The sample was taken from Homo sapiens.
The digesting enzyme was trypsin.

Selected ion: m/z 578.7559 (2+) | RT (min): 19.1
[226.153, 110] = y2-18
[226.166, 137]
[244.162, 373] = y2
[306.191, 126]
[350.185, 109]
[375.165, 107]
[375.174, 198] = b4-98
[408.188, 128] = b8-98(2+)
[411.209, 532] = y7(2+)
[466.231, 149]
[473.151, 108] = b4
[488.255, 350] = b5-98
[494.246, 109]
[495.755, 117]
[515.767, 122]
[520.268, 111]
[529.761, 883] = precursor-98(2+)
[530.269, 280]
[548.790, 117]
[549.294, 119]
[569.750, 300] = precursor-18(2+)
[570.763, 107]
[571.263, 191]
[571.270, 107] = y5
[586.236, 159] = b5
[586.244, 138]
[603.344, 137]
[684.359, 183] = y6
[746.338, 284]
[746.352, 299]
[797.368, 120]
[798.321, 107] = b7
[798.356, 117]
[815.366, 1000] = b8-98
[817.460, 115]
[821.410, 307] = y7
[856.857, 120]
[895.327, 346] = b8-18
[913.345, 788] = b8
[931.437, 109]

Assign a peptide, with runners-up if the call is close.
S(ph)PAHLPDDPK (0.99)

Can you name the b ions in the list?
b4, b5, b7 and b8.